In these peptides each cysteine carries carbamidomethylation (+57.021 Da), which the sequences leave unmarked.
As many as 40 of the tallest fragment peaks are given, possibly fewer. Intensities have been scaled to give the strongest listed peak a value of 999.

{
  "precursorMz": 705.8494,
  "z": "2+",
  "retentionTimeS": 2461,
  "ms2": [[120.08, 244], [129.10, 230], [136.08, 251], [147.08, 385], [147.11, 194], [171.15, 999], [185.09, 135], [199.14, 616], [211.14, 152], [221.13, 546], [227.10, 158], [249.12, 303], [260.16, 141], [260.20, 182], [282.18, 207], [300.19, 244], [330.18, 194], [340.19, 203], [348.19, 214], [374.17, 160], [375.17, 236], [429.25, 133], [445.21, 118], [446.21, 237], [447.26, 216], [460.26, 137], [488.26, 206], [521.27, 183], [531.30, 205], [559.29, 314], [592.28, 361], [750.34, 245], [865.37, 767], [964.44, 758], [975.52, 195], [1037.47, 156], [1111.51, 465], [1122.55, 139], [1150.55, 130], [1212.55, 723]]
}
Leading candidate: VVTFVDNDCTLK
Confidence: 99%
Precursor mass error: -1.3 ppm | Backbone bonds with an ion: 8 of 11
Peak labels:
- y1, 147.11
- y2, 260.20
- y4, 521.27
- y6, 750.34
- y7, 865.37
- y8, 964.44
- y9, 1111.51
- y10, 1212.55
- b2, 199.14
- b3, 300.19
- b4, 447.26
- y1-H2O, 129.10
- b3-H2O, 282.18
- b4-H2O, 429.25
- a2, 171.15
- internal TF-CO, 221.13
- internal TF, 249.12
- internal VTF-H2O, 330.18
- internal VTF, 348.19
- immonium F, 120.08

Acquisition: Sample organism: Actinia fragacea. Sample details: extract: SDT buffer protein extract, trypsin digest. Cleavage enzyme: trypsin. What were the spectra measured on? Q Exactive HF.